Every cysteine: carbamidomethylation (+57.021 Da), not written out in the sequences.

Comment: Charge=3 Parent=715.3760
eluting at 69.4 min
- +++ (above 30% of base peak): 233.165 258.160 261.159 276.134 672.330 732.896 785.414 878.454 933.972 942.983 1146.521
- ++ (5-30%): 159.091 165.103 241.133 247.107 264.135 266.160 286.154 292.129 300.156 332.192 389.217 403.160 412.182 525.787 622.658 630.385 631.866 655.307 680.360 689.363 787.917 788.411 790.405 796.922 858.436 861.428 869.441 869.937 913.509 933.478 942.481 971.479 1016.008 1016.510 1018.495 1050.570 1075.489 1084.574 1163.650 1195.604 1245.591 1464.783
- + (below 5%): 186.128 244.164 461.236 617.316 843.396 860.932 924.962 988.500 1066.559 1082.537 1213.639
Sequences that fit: {"IFQYQSDVIHKIPNEANK": 0.99}
Mods: none
Calculated monoisotopic mass: 2143.1062 Da
Precursor error: -0.0 ppm
Explained intensity: 70%
Bonds covered: 14 of 17
Protein: Vitellogenin (NEMVEDRAFT_v1g205229, A7S177)
Residues: 23-40
Measured neutral mass: 2143.106 Da
Termini: one end was not made by the enzyme
Assigned peaks: 233.165 -> a2, 672.330 -> y6, 878.454 -> y15^2, 261.159 -> b2, 933.972 -> b16-NH3^2, 276.134 -> internal FQ, 942.983 -> b16^2 iso1, 785.414 -> y7, 732.896 -> y13^2, 1050.570 -> y9, 389.217 -> b3, 942.481 -> b16^2, 913.509 -> y8, 1016.510 -> y17^2 iso1, 788.411 -> y14-NH3^2, 796.922 -> y14^2, 292.129 -> internal QY, 525.787 -> y9^2, 655.307 -> y6-NH3, 869.937 -> y15-NH3^2, 933.478 -> b16-H2O^2, 332.192 -> y3, 412.182 -> internal PNEA, 1016.008 -> y17^2, 1163.650 -> y10, 266.160 -> internal HK, 787.917 -> y14-H2O^2, 1464.783 -> y13, 680.360 -> b11^2, 869.441 -> y15-H2O^2, 631.866 -> y11^2, 264.135 -> internal QY-CO, 461.236 -> y4

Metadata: Species sampled: Nematostella vectensis. The digest was prepared with trypsin. The measurements used Q Exactive as the mass spectrometer and HCD for fragmentation.